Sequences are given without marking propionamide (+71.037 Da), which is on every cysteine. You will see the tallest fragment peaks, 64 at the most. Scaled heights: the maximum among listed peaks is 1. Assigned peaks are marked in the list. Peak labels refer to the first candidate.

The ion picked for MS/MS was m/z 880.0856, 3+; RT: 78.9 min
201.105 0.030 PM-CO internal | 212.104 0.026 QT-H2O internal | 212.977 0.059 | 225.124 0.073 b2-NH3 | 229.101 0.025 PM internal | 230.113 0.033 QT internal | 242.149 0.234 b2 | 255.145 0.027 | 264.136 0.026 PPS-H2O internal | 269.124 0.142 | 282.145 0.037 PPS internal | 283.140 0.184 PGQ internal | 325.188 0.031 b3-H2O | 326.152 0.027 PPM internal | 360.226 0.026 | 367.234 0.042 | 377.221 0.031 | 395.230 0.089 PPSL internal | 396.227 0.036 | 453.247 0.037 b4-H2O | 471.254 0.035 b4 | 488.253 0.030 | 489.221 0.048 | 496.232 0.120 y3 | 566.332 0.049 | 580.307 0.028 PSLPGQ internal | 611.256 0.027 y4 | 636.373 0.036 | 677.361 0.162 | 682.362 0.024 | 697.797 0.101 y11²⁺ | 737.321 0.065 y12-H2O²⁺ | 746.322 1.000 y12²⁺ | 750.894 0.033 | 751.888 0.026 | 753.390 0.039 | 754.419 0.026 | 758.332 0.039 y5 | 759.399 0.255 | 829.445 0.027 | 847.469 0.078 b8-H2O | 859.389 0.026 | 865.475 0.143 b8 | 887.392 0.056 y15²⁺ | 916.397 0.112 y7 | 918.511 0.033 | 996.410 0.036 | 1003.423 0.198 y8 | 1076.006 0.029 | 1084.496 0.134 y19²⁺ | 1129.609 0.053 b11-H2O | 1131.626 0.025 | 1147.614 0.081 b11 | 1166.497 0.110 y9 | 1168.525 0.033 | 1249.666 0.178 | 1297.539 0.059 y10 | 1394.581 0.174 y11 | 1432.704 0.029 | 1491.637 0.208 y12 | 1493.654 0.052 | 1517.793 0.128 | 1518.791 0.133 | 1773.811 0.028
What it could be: {"LQTQPPSLPGQPPMYSGTFDCFR": "99%"}
Mods: only the fixed ones; Error: -0.2 ppm; Intensity explained: 67%; Bond coverage: 12 of 22; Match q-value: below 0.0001

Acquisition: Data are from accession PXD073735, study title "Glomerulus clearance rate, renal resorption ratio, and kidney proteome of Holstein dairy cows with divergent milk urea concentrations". Species of origin: Bos taurus. Sample conditions: strain: German Holstein; material: kidney cortex and medulla; medium: total mixed ration, 15% crude protein. Digestion of the proteins employed trypsin. Acquired on Q Exactive HF.